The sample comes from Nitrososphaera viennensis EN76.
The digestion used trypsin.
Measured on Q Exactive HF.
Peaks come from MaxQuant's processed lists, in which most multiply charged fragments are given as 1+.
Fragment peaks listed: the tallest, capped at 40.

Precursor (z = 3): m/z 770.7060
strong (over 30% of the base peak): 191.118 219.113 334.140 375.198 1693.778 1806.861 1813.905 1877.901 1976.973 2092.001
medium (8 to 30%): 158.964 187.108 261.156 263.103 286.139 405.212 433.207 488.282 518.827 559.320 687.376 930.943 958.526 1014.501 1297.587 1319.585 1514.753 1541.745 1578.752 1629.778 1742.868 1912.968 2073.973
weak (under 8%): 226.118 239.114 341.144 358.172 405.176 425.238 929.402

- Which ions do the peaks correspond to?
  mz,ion
261.16,y2
375.20,y3
488.28,y4
559.32,y5
687.38,y6
958.53,y9
1578.75,y14
1693.78,y15
1806.86,y16
1877.90,y17
1976.97,y18
2092.00,y19
219.11,b2
334.14,b3
433.21,b4
358.17,y3-NH3
1514.75,y14-CH4SO
1629.78,y15-CH4SO
1742.87,y16-CH4SO
1813.91,y17-CH4SO
930.94,y17-NH3²⁺
1912.97,y18-CH4SO
2073.97,y19-H2O
191.12,a2
405.21,a4
263.10,int. FD
286.14,int. DVA

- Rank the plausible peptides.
    AFDVALDSM[Oxidation]RDDGTLQAINNK (prob. 0.99)

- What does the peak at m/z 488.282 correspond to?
  Assignment for m/z 488.282: y4, i.e. the last 4 residues (INNK), charge 1+.

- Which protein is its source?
  Amino acid ABC transporter substrate binding protein (NVIE_007240, A0A060HHB6), residues 241 to 261.